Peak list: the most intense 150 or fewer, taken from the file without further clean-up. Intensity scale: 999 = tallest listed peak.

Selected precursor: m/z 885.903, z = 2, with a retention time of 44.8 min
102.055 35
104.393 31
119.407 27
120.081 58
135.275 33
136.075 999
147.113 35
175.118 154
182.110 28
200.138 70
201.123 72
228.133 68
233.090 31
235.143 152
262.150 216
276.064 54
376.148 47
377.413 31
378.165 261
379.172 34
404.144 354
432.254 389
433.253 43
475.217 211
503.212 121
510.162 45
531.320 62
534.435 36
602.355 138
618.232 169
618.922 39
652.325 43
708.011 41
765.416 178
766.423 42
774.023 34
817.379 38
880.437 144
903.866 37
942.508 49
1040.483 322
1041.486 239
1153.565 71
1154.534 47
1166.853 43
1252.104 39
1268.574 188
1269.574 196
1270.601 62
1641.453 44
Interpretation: [Gln->pyro-Glu]-QEYVDIC[Carbamidomethyl]DYAVGLSR
Assignment confidence: 0.99
Other possibilities: none
Chemical formula: C77H115N19O27S
Calculated monoisotopic mass: 1769.7931 Da
Share of listed intensity explained: 82%
Bonds covered: 11 of 14
Protein's organism: Homo sapiens
Order not shown by the fragments: Q1-Y3, G12-L13
Ions assigned:
102.055 → imm. E
136.075 → imm. Y
175.118 → y1
201.123 → int LS
228.133 → int AVG
262.150 → y2
276.064 → int C[Carbamidomethyl]D
376.148 → a3
378.165 → int YVD
379.172 → int YVD isotope
404.144 → b3
432.254 → y4
475.217 → a4
503.212 → b4
510.162 → int C[Carbamidomethyl]DYA
531.320 → y5
602.355 → y6
618.232 → b5
765.416 → y7
766.423 → y7 isotope
880.437 → y8
1040.483 → y9
1041.486 → y9 isotope
1153.565 → y10
1268.574 → y11
1269.574 → y11 isotope

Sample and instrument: Species of origin: Homo sapiens. Recorded for this sample: run type: fraction series; material: post-mortem brain tissue; clinical group: dementia; fraction: ERLIC fraction 13. Fragmentation was done with HCD.